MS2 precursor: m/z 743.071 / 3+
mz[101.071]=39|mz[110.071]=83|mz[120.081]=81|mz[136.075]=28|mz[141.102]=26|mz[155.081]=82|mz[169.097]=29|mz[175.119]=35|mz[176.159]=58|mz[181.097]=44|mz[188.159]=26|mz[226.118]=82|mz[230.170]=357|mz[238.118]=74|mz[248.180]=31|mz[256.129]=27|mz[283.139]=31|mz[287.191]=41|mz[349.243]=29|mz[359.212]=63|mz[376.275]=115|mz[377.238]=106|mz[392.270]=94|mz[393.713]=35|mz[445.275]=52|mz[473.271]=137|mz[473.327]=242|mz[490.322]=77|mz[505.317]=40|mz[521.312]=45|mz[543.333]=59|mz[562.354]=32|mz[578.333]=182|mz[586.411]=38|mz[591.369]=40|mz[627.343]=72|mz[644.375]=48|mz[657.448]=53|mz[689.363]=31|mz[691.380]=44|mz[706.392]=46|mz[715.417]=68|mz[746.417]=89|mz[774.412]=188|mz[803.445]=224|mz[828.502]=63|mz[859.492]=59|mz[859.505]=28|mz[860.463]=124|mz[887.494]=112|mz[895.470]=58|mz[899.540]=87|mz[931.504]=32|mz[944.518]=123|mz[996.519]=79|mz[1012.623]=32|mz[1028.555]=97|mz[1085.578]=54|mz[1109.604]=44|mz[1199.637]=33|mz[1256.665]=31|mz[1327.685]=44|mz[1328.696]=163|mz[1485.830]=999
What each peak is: -
Shortlist: no peptide assigned

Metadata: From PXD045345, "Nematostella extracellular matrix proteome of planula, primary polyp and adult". Taxon: Nematostella vectensis. Enzyme used for proteolysis: trypsin. Measured on Q Exactive.